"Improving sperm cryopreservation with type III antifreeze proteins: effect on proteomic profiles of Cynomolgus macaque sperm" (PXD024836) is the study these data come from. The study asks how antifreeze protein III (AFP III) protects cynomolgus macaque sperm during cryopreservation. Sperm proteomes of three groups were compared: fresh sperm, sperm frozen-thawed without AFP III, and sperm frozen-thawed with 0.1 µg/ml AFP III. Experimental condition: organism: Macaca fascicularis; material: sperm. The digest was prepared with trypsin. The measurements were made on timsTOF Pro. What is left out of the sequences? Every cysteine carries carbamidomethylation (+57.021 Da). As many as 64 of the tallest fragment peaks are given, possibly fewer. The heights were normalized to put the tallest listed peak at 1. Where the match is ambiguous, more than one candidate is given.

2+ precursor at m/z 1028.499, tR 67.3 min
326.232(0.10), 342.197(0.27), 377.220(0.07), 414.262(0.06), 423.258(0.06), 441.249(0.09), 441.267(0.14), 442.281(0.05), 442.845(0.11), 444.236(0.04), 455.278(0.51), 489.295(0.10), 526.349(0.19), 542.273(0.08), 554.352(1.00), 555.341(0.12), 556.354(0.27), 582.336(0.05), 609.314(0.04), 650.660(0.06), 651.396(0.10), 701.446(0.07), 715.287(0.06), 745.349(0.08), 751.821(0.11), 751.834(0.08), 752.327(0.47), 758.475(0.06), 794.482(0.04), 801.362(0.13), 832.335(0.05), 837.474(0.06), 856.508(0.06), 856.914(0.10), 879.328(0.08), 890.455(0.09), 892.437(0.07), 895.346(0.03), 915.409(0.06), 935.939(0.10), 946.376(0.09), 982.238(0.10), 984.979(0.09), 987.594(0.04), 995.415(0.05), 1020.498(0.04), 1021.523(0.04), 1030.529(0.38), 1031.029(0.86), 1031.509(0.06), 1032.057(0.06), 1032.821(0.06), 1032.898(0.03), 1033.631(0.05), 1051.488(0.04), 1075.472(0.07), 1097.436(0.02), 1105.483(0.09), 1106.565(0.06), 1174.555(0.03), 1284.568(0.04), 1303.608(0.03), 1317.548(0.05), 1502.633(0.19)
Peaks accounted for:
m/z 1502.633: y14
m/z 751.821: y14^2
m/z 801.362: y15^2 +V
m/z 915.409: y17^2 +DL
m/z 342.197: b3 +IID
m/z 455.278: b4 +L
m/z 554.352: b5 +V
m/z 651.396: b6 +P
m/z 837.474: b7 +W
m/z 526.349: a5
m/z 441.267: int. IDLV
Interpretation: IIDLVPWDDGSTHVYASPA (about even)